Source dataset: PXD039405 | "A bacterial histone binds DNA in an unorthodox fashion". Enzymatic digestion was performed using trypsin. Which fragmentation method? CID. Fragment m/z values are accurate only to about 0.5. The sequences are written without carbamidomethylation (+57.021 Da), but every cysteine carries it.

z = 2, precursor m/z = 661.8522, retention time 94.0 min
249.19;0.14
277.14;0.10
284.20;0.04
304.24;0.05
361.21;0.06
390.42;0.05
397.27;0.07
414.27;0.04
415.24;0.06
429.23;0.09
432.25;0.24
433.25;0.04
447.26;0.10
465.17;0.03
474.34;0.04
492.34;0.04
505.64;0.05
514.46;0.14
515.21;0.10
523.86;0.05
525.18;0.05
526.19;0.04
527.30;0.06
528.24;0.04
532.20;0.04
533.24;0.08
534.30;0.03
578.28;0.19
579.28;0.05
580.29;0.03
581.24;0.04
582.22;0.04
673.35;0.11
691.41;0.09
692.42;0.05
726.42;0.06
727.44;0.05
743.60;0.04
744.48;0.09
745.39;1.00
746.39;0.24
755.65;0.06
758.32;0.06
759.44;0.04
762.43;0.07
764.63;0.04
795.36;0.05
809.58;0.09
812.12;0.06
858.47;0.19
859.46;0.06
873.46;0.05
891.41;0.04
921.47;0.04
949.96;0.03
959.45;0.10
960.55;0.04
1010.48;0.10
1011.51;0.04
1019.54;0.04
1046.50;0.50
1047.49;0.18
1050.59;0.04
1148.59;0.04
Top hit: YLSTLLAEQER
P(correct): 99%
Mass error: +1.6 ppm
Bond coverage: 9 of 10
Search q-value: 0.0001
Residues the ladder does not order: Y1-L2
Ions assigned: 304.24 y2, 432.25 y3, 745.39 y6, 858.47 y7, 959.45 y8, 1046.50 y9, 523.86 y9++, 277.14 b2, 465.17 b4, 578.28 b5, 691.41 b6, 762.43 b7, 891.41 b8, 1019.54 b9, 1148.59 b10, 414.27 y3-H2O, 415.24 y3-NH3, 447.26 b4-H2O, 673.35 b6-H2O, 744.48 b7-H2O, 873.46 b8-H2O, 249.19 a2, 433.25 y3 M+1, 579.28 b5 M+1, 692.42 b6 M+1, 746.39 y6 M+1, 859.46 y7 M+1, 960.55 y8 M+1, 1047.49 y9 M+1